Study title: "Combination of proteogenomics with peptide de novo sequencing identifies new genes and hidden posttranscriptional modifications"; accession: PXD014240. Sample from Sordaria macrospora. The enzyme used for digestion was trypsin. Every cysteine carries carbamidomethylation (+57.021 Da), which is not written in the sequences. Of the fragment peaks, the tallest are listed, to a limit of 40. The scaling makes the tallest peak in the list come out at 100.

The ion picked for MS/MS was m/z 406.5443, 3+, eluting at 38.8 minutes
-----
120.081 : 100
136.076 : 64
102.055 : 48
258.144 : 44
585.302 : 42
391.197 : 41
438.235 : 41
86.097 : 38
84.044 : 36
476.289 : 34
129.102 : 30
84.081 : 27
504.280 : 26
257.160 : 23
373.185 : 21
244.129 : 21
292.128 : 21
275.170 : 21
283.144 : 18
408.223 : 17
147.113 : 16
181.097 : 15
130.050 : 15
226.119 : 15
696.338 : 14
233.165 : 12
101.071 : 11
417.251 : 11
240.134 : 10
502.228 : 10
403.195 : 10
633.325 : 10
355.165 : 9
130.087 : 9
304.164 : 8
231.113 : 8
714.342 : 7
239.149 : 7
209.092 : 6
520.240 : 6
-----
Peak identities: y1 +K (147.11), y2 +Q (275.17), y3 +Y (438.24), y4 +F (585.30), y5 +E (714.34), b2 +DK (244.13), b3 +F (391.20), b4 +I (504.28), b5 +E (633.33), y1-H2O (129.10), y1-NH3 (130.09), y2-H2O (257.16), y2-NH3 (258.14), y5-H2O (696.34), b2-H2O (226.12), b3-H2O (373.19), a4 (476.29), internal YQ (292.13), immonium E-H2O (84.04), immonium K-NH3 (84.08), immonium L/I (86.10), immonium Q (101.07), immonium E (102.06), immonium F (120.08), immonium Y (136.08)
Candidate peptides:
  DKFIEFYQK	0.99
Modified residues: none | Formula: C59H84N12O16 | Mass error: -1.4 ppm | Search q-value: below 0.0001 | Protein match: Uncharacterized protein (SMACR_12071, A0A8S8ZY69) | Location: 417-425 | Protein's organism: Sordaria macrospora | Neutral mass: 1216.611 Da | Order not shown by the fragments: D1-K2